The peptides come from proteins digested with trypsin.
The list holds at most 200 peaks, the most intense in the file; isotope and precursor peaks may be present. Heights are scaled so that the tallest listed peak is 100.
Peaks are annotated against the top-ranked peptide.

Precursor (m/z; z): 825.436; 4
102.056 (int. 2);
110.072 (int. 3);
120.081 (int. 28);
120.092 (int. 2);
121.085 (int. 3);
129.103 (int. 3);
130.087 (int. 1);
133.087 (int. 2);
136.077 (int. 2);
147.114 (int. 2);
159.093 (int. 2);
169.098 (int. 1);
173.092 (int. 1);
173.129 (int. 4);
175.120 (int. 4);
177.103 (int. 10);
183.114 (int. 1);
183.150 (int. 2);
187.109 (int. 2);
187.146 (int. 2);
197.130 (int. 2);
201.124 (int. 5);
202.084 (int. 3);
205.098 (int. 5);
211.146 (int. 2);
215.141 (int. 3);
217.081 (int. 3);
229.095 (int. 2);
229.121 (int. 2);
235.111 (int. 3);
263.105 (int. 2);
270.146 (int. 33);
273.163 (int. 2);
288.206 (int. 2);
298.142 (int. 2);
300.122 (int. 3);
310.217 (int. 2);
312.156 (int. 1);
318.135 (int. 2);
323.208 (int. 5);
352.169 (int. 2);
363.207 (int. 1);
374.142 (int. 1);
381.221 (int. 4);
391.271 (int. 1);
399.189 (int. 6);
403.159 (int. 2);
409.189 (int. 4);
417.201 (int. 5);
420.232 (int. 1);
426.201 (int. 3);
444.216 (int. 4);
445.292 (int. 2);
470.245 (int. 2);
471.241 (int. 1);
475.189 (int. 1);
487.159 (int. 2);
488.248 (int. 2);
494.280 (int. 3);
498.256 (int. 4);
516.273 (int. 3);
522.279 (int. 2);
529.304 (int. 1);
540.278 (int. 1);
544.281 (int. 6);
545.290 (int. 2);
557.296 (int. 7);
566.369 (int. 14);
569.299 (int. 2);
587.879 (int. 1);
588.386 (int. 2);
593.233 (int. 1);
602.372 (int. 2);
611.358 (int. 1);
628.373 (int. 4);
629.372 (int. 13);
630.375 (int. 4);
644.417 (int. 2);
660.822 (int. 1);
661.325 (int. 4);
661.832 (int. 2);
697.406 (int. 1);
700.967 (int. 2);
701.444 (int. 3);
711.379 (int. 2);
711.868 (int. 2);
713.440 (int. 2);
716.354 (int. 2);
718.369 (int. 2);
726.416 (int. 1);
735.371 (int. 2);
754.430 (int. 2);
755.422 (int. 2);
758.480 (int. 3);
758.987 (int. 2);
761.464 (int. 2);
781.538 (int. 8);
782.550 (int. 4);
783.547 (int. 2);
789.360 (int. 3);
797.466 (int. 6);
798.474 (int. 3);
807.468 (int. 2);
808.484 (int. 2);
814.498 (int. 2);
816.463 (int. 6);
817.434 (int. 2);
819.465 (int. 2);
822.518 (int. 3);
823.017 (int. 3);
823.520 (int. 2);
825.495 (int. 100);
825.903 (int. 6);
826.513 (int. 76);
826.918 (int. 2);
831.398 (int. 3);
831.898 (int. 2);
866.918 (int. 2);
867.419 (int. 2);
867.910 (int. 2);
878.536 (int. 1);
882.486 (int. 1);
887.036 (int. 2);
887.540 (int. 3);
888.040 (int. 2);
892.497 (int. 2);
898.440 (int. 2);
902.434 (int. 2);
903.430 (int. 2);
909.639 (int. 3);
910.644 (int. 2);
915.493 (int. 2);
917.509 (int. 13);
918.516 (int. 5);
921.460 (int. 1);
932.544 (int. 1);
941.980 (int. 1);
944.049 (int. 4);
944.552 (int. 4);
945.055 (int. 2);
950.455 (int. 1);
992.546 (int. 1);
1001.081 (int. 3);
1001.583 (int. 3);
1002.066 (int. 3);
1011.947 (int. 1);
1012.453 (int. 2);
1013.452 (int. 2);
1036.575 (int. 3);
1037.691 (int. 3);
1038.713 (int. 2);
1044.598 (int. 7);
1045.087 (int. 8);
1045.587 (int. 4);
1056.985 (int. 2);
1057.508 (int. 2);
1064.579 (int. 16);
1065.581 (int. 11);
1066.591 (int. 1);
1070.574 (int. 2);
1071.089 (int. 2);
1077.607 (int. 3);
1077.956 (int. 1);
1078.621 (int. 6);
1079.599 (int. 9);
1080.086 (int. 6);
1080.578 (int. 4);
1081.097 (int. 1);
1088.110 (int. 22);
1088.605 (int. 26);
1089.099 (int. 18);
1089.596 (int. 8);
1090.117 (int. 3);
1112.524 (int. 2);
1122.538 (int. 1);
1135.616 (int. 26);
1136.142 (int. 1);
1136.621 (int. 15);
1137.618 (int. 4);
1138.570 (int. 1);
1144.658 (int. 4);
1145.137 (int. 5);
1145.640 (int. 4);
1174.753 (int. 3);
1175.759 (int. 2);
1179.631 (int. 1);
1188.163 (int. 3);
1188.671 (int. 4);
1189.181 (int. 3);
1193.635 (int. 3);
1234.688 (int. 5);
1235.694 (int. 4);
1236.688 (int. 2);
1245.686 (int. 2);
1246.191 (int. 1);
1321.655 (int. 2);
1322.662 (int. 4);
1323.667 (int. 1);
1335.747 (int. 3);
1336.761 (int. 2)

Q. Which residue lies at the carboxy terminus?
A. Residue: arginine (R).

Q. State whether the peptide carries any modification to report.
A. The answer is no.

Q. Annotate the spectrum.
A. 175.120: y1 +R, 288.206: y2 +L, 781.538: y7, 391.271: y7^2, 909.639: y8 +K, 1037.691: y9 +Q, 1174.753: y10 +H, 587.879: y10^2, 644.417: y11^2 +L, 700.967: y12^2 +I, 758.480: y13^2 +D, 822.518: y14^2 +Q, 887.036: y15^2 +E, 944.049: y16^2 +N, 1001.081: y17^2 +N, 1044.598: y18^2 +S, 1088.110: y19^2 +S, 1144.658: y20^2 +I, 1188.163: y21^2 +S, 205.098: b2 +GF, 352.169: b3 +F, 409.189: b4 +G, 522.279: b5 +L, 878.536: y15-NH3^2, 992.546: y17-NH3^2, 1079.599: y19-NH3^2, 1136.142: y20-NH3^2, 1122.538: b21-H2O^2, 177.103: a2, 494.280: a5, 403.159: SSNN internal, 102.056: E immonium, 110.072: H immonium, 120.081: F immonium, 121.085: F immonium 13C, 588.386: y10^2 13C, 758.987: y13^2 13C, 823.017: y14^2 13C, 823.520: y14^2 13C2, 887.540: y15^2 13C, 888.040: y15^2 13C2, 910.644: y8 13C, 944.552: y16^2 13C, 945.055: y16^2 13C2, 1001.583: y17^2 13C, 1088.605: y19^2 13C, 1089.099: y19^2 13C2, 1089.596: y19^2 13C3, 1175.759: y10 13C, 1188.671: y21^2 13C, 1189.181: y21^2 13C2

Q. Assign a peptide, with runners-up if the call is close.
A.
1) GFFGLSSNNSISSNNEQDILHQKPAIIVLR, 99%

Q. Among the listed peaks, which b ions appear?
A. b2, b3, b4 and b5.

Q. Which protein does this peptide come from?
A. Growth regulation protein (WHI2, P12611), residues 138 to 167.